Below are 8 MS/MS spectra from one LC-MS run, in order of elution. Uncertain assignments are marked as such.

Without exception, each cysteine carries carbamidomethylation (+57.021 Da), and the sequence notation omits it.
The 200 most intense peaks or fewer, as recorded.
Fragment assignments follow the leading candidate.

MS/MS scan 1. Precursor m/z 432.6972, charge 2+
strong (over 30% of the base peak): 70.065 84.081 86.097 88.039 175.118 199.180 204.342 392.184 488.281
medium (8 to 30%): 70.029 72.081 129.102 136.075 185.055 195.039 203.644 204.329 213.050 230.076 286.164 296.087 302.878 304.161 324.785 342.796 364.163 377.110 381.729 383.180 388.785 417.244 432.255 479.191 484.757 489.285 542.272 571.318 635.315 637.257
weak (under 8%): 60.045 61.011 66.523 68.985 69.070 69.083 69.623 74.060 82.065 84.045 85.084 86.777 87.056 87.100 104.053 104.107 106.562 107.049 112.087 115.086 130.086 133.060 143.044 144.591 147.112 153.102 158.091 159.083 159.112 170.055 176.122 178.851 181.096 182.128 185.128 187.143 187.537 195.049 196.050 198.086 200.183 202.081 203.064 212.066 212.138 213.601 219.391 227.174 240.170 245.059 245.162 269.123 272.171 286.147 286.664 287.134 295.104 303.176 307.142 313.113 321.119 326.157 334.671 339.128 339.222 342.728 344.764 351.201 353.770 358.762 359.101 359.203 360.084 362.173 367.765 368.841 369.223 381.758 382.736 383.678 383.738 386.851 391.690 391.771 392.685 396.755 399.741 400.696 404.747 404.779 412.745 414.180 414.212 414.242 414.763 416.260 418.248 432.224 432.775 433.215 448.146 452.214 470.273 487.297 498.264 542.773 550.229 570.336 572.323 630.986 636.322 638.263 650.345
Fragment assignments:
ion	m/z
immonium L/I	86.097
immonium N	87.056
immonium L/I M+1	87.100
a1	88.039
immonium M	104.053
immonium R-NH3	112.087
y1-NH3	158.091
y1	175.118
y1 M+1	176.122
a2	202.081
b2-H2O	212.066
b2-NH3	213.050
b2	230.076
y2-H2O	286.147
y2-NH3	287.134
y2	304.161
b3-CH4SO	313.113
b3-H2O	359.101
b3-NH3	360.084
b3	377.110
prec-CH4SO^2+	400.696
y3	417.244
y3 M+1	418.248
b4	448.146
y4-H2O	470.273
y4	488.281
y4 M+1	489.285
y5-CH4SO	571.318
y5-CH4SO M+1	572.323
y5	635.315
y5 M+1	636.322
Assignment: DNM[Oxidation]ALQ[Deamidated]R, confident

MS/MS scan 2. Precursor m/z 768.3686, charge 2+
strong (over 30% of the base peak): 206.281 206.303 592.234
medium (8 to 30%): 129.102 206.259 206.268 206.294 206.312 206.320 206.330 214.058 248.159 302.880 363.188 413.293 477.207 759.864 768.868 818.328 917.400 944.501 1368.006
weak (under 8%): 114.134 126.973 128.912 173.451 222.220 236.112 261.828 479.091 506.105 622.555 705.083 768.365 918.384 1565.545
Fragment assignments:
ion	m/z
y1-H2O	129.102
y2	248.159
y3	363.188
b3	477.207
b4	592.234
prec^2+	768.365
prec^2+ M+1	768.868
b6	818.328
b7	917.400
y8	944.501
Assignment: [Acetyl]-RYDDPEVQKDTK, likely

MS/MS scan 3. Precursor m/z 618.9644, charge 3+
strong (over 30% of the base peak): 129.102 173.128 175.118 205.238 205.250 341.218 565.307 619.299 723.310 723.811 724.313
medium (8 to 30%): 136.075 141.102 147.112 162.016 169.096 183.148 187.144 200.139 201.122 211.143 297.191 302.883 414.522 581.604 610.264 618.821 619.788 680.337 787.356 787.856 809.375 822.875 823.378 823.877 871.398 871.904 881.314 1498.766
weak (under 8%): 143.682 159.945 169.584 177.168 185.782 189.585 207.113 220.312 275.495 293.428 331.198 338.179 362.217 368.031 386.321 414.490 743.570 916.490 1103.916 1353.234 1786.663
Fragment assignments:
ion	m/z
immonium Y	136.075
y1	175.118
a2	183.148
b2	211.143
int PAK	297.191
y2	338.179
y4	565.307
y10^2+	610.264
y5	680.337
y12^2+	723.310
y12^2+ M+1	723.811
y12^2+ M+2	724.313
y13^2+	787.356
y13^2+ M+1	787.856
y6	809.375
y14^2+	822.875
y14^2+ M+1	823.378
y14^2+ M+2	823.877
y15^2+	871.398
y15^2+ M+1	871.904
Assignment: LPAKPEVSSDEDVQYR + a sodium ion in place of a proton (+21.982 Da) (site open), probable

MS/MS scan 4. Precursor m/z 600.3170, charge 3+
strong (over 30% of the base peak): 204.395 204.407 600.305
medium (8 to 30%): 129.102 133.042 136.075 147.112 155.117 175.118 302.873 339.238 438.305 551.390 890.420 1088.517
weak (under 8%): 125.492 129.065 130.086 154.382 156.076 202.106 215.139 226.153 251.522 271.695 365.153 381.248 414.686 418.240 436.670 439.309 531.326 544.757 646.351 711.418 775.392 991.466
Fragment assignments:
ion	m/z
immonium C(cam)	133.042
b1	155.117
y1	175.118
b2	226.153
b3	339.238
y3	418.240
b4	438.305
b4 M+1	439.309
y4	531.326
y9^2+	544.757
b5	551.390
y5	646.351
b6	711.418
y6	775.392
y7	890.420
y8	991.466
y9	1088.517
Assignment: [Delta:H(2)C(2)]-KAIVICPTDEDLKDR, probable

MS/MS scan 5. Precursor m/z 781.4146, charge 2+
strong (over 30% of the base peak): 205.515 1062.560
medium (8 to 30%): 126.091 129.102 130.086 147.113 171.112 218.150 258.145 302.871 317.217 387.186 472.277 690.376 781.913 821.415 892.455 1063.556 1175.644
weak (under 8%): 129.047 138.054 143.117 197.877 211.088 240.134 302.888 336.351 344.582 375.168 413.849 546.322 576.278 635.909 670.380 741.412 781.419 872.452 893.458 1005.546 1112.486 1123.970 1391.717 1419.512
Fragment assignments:
ion	m/z
y1-H2O	129.102
y1-NH3	130.086
a1	143.117
y1	147.113
b1	171.112
y2	218.150
b2-H2O	240.134
b2	258.145
y3	317.217
b3	387.186
y5-NH3	472.277
y6	546.322
b6	670.380
y8	690.376
b7	741.412
prec^2+	781.419
y9	821.415
b8	872.452
y10	892.455
y10 M+1	893.458
y11	1005.546
y12	1062.560
y12 M+1	1063.556
y13	1175.644
y15	1391.717
Assignment: [Acetyl]-KSEIGIAMGSGTAVAK, probable

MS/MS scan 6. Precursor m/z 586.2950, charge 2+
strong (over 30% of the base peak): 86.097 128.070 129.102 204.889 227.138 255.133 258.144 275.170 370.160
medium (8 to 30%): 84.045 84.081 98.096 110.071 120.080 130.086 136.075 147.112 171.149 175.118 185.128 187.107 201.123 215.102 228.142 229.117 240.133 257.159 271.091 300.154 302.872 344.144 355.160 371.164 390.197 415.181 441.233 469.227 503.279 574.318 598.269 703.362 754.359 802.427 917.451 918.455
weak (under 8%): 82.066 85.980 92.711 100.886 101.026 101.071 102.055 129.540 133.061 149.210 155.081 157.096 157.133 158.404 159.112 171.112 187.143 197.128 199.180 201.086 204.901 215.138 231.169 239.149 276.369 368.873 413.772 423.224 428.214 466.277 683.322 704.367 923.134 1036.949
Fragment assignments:
ion	m/z
immonium E-H2O	84.045
immonium K-NH3	84.081
immonium L/I	86.097
a1	98.096
immonium Q	101.071
immonium E	102.055
y1-H2O	129.102
y1-NH3	130.086
y1	147.112
int AL-CO	157.133
int AL	185.128
int DV-CO	187.107
int EA	201.086
int VE-CO	201.123
int DV	215.102
a2	227.138
a2 M+1	228.142
int VE	229.117
b2	255.133
y2-H2O	257.159
y2-NH3	258.144
y2	275.170
int VEA	300.154
int EDV	344.144
b3	370.160
b3 M+1	371.164
y3	390.197
int DVEA	415.181
int ALDQ	428.214
a4	441.233
b4	469.227
y4	503.279
y5	574.318
b5	598.269
y6	703.362
y6 M+1	704.367
y7	802.427
y8	917.451
y8 M+1	918.455
Assignment: [Delta:H(2)C(2)]-VEDVEALDQK, probable

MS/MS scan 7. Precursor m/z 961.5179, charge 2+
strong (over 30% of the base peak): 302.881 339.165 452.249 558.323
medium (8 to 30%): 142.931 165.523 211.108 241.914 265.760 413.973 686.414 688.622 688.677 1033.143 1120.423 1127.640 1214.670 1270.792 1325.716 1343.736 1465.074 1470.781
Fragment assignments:
ion	m/z
b2	211.108
b3	339.165
b4	452.249
y6	558.323
y7	686.414
y12	1127.640
y13	1214.670
y15	1470.781
Assignment: Q[Ammonia-loss]VQLQQSGGDLVKPGGSLK, unlikely / QVQ[Ammonia-loss]LQQSGGDLVKPGGSLK, unlikely
The peaks do not settle the modification site.

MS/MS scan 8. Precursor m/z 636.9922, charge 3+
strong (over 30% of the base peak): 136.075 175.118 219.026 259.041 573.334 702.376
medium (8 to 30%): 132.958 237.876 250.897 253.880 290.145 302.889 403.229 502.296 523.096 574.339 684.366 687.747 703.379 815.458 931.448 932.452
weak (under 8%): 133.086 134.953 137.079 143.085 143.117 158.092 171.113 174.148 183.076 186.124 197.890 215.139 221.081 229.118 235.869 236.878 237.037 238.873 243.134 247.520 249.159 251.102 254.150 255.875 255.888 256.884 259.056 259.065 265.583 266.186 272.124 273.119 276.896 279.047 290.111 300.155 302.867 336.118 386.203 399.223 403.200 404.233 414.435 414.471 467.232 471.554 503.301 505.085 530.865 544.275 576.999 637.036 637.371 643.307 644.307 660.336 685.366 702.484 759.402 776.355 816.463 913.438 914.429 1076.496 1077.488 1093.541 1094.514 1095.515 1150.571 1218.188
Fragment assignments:
ion	m/z
immonium Y	136.075
immonium Y M+1	137.079
int AV-CO	143.117
y1-NH3	158.092
int AV	171.113
y1	175.118
int IE-CO	215.139
int LD	229.118
int IE	243.134
b2-H2O	266.186
int VGD	272.124
y2-NH3	273.119
y2	290.145
int EAV	300.155
int GDY	336.118
y3-NH3	386.203
b3	399.223
y3	403.229
y3 M+1	404.233
y4	502.296
y4 M+1	503.301
y5	573.334
y5 M+1	574.339
b5-NH3	643.307
b5-NH3 M+1	644.307
b5	660.336
y6-H2O	684.366
y6-H2O M+1	685.366
y6	702.376
y6 M+1	703.379
b6	759.402
y7	815.458
y7 M+1	816.463
b8-H2O	913.438
b8-NH3	914.429
b8	931.448
b8 M+1	932.452
b9-H2O	1076.496
y9	1093.541
b9	1094.514
b9 M+1	1095.515
y10	1150.571
Assignment: [Acetyl]-LKDFNVGDYIEAVLDR, probable

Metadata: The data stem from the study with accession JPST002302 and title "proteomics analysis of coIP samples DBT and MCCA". Sample from Mus musculus. Co-immunoprecipitation proteomics from mouse hearts to examine interaction partners of BCKDH complex component DBT and of MCCA in wild type versus mitolnc-deficient mice. Specific antibody pull-downs are compared with IgG control pull-downs, with three biological replicates per group, each analysed as several runs. Sample conditions: genotype: wild type; treatment: IgG control pull-down. Digestion: trypsin. Fragmentation: HCD; instrument: Q Exactive.